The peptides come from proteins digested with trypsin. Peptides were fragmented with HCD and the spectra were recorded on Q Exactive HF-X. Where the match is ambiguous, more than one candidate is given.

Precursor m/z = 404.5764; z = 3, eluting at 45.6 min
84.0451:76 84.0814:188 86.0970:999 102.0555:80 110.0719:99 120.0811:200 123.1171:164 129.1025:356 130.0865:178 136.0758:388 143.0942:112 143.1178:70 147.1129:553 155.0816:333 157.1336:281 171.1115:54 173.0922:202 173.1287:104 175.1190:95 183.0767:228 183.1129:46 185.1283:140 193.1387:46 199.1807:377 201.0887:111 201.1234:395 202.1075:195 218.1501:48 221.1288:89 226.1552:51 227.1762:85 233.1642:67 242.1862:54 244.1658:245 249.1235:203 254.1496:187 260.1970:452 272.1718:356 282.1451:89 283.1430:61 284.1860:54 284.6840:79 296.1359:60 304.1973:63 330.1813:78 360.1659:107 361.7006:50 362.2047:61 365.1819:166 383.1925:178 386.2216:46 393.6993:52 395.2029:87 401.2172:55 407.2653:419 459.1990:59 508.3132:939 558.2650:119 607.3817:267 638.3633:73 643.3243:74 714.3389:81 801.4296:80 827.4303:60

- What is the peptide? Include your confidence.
  LLALYSHAVPK
ID confidence: firm
Runners-up: -

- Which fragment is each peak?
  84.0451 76 ?
84.0814 188 imm K-NH3
86.0970 999 imm L/I
102.0555 80 ?
110.0719 99 imm H
120.0811 200 ?
123.1171 164 ?
129.1025 356 y1-H2O
130.0865 178 y1-NH3
136.0758 388 imm Y
143.0942 112 ?
143.1178 70 ?
147.1129 553 y1
155.0816 333 ?
157.1336 281 ?
171.1115 54 ?
173.0922 202 ?
173.1287 104 ?
175.1190 95 ?
183.0767 228 ?
183.1129 46 ?
185.1283 140 ?
193.1387 46 ?
199.1807 377 a2
201.0887 111 ?
201.1234 395 ?
202.1075 195 ?
218.1501 48 ?
221.1288 89 ?
226.1552 51 y2-H2O
227.1762 85 b2
233.1642 67 ?
242.1862 54 ?
244.1658 245 y2
249.1235 203 ?
254.1496 187 ?
260.1970 452 ?
272.1718 356 ?
282.1451 89 ?
283.1430 61 ?
284.1860 54 ?
284.6840 79 ?
296.1359 60 int SHA
304.1973 63 ?
330.1813 78 ?
360.1659 107 ?
361.7006 50 ?
362.2047 61 ?
365.1819 166 ?
383.1925 178 ?
386.2216 46 ?
393.6993 52 ?
395.2029 87 int SHAV
401.2172 55 y7^2
407.2653 419 ?
459.1990 59 int YSHA
508.3132 939 ?
558.2650 119 ?
607.3817 267 ?
638.3633 73 y6
643.3243 74 ?
714.3389 81 ?
801.4296 80 y7
827.4303 60 ?

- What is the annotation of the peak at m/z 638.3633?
  The peak at m/z 638.3633 is the ion y6, which here means the last 6 residues (SHAVPK), charge 1+.

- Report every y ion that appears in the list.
  y1, y2, y6 and y7.

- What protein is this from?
  ENTH domain-containing protein (Esi_0174_0027, D8LGM3), residues 561 to 571.